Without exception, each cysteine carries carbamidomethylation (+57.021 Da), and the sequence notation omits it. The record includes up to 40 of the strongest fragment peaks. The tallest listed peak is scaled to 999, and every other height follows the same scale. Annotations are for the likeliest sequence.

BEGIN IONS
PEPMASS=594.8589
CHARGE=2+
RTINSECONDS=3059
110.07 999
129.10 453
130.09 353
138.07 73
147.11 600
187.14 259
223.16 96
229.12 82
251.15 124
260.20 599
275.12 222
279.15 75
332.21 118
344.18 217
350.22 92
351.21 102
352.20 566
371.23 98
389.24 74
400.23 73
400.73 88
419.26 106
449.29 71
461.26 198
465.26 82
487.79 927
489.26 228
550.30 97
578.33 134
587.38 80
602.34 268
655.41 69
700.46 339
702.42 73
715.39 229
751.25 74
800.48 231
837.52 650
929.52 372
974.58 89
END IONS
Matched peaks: 110.07 imm(H), 129.10 y1-H2O, 130.09 y1-NH3, 147.11 y1, 187.14 a2, 223.16 int LH-CO, 229.12 int VE, 251.15 int LH, 260.20 y2, 275.12 int HH, 350.22 int HLV, 351.21 b6^2, 352.20 b3, 371.23 y3-H2O, 389.24 y3, 419.26 y7^2, 449.29 int HLVV, 461.26 a4, 465.26 b8^2, 487.79 y8^2, 489.26 b4, 587.38 y5, 602.34 b5, 700.46 y6, 800.48 b7, 837.52 y7, 929.52 b8, 974.58 y8
Putative peptide: TLHHLVVEIK, near certain
Formula: C55H93N15O14
Calculated mass: 1187.7026 Da
Cleavages seen: 8 of 9
Protein match: 8-oxo-dGDP phosphatase NUDT18 (NUDT18, Q6ZVK8)
Protein positions: 243-252
Measured neutral mass: 1187.703 Da
Order not shown by the fragments: T1-L2

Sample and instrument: The material is from Homo sapiens. Fragmentation technique: HCD.